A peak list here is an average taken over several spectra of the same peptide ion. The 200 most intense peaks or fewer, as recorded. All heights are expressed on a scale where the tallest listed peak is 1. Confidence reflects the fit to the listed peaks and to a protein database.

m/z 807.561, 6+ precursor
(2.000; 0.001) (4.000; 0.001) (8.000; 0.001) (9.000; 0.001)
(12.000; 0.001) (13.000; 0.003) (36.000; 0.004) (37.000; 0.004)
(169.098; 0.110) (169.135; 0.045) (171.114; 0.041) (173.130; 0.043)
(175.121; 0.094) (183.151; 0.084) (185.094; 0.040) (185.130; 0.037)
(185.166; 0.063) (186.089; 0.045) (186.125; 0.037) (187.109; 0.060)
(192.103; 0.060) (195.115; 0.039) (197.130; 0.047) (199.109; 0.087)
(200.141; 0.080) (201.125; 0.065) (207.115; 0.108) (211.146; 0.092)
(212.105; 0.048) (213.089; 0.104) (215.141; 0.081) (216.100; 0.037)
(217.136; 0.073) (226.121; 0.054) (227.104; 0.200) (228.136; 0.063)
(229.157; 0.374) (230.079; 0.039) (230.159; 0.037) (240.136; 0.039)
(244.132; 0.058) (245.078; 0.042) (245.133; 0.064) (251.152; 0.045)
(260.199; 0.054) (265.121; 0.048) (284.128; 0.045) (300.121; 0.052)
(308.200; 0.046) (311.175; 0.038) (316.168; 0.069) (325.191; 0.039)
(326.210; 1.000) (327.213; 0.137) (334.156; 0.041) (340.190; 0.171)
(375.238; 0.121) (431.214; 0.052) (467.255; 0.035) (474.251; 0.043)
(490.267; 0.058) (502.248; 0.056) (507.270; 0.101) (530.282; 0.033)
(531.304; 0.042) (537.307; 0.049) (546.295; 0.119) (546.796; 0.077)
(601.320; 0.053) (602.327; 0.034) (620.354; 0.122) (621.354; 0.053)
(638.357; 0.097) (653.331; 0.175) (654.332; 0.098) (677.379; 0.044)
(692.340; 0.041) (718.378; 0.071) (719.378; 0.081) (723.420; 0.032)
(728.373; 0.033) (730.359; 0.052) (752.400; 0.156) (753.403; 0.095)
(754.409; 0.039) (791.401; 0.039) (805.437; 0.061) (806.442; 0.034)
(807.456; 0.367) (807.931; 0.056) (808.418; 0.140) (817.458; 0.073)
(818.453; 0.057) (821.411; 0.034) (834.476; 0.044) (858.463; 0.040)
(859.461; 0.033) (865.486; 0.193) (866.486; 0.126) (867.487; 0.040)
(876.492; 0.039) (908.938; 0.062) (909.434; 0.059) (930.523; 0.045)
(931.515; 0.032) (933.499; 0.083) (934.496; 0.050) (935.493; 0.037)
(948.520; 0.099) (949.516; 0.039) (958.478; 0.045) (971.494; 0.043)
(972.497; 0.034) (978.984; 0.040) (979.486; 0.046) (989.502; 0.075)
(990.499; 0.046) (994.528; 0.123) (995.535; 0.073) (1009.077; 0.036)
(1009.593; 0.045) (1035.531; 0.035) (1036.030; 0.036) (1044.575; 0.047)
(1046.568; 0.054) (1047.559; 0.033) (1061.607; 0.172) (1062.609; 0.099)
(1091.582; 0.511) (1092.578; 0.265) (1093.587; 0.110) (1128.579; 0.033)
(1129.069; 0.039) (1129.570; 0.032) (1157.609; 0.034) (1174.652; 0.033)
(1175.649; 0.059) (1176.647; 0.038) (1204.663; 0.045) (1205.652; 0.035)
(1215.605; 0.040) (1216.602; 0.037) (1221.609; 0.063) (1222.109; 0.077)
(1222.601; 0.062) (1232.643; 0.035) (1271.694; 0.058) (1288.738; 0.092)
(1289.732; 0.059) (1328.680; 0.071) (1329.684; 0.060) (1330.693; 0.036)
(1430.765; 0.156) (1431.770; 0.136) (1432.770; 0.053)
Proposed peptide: HLQQLGQQIQSPDLPAWEDN(deam)VGEWIEEMKEEWRHDVEVLK
P(correct): 90%
Formula: C215H323N57O69S | Intensity explained: 12% | Cleavages seen: 12 of 39 | Protein's organism: Escherichia coli | Order not shown by the fragments: H1-L2, I9-Q10, S11-E18, D19-V21, G22-E23, W24-I25, E26-V38, L39-K40
Peak annotations:
- b4-H2O 2+, 245.133
- b2, 251.152
- y2, 260.199
- b8 2+, 467.255
- b4, 507.270
- b5, 620.354
- b5 isotope, 621.354
- b6, 677.379
- b13-H2O 2+, 728.373
- b7, 805.437
- b7 isotope, 806.442
- b8, 933.499
- b8 isotope, 934.496
- b8 2nd isotope, 935.493
- y15 2+, 978.984
- y15 2+ isotope, 979.486
- b18 2+, 1035.531
- b18 2+ isotope, 1036.030
- y17 2+, 1128.579
- y17 2+ isotope, 1129.069
- y17 2+ 2nd isotope, 1129.570
- b10-NH3, 1157.609
- b10, 1174.652
- y19 2+, 1221.609
- y19 2+ isotope, 1222.109
- y19 2+ 2nd isotope, 1222.601

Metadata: Species: Escherichia coli. The method of fragmentation was HCD.